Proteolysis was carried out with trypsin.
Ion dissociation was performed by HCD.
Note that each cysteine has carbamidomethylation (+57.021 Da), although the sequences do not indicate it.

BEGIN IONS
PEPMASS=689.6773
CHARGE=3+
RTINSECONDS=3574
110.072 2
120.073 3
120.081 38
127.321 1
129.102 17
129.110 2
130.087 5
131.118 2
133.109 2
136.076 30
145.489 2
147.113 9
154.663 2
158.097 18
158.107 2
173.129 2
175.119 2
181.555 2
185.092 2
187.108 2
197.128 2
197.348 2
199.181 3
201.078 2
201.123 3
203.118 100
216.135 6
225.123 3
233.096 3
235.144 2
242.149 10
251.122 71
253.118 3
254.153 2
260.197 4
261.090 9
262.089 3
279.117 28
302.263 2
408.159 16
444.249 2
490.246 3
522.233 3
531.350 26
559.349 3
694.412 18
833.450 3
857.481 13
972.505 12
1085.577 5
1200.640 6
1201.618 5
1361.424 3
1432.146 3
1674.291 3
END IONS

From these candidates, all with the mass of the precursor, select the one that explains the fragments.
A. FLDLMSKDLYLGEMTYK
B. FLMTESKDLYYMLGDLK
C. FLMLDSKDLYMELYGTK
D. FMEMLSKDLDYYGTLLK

Final answer: D, FMEMLSKDLDYYGTLLK. Ion matches (b and y): 1 for A, 2 for B, 1 for C and 8 for D.

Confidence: secure, 99%
Annotation:
- 120.081: imm F
- 129.102: y1-18
- 130.087: y1-17
- 136.076: imm Y
- 147.113: y1
- 173.129: internal-LS-28
- 201.123: internal-LS
- 216.135: internal-SK
- 233.096: internal-ME-28
- 251.122: a2
- 260.197: y2
- 261.090: internal-ME
- 279.117: b2
- 408.159: b3
- 444.249: internal-LSKD
- 531.350: y5
- 694.412: y6
- 857.481: y7
- 972.505: y8